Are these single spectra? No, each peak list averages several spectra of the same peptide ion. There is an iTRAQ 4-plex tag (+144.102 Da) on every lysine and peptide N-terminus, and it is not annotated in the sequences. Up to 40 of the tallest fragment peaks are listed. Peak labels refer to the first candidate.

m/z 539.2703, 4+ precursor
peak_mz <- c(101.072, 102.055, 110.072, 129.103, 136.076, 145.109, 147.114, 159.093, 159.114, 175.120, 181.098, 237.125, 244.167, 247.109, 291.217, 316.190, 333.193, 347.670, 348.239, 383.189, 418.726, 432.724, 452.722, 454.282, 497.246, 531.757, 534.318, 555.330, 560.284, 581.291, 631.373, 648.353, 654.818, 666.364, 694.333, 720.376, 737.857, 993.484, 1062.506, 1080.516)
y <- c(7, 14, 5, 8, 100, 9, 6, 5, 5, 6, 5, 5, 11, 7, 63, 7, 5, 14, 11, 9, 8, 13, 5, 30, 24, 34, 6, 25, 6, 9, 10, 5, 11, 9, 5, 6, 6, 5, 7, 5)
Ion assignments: 136.076: Y immonium; 291.217: y1; 531.757: b8-H2O²⁺; 454.282: y2; 555.330: y3; 497.246: b7²⁺; 347.670: b4²⁺; 102.055: E immonium; 432.724: b6²⁺; 654.818: b10²⁺; 145.109: cleaved tag; 383.189: b5²⁺; 666.364: y4-NH3; 101.072: Q immonium; 1062.506: b8-H2O; 1080.516: b8; 993.484: b7; 333.193: y4-H2O²⁺; 694.333: b4
Proposed peptides:
1) YRDDAVESVEYQTYK, 0.99
Calculated mass: 2153.0520 Da | Bonds covered: 9 of 14 | Protein: Falcilysin (FLN, Q76NL8) | Species: Plasmodium falciparum

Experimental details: Sample organism: Plasmodium falciparum. Peptide fragmentation: HCD.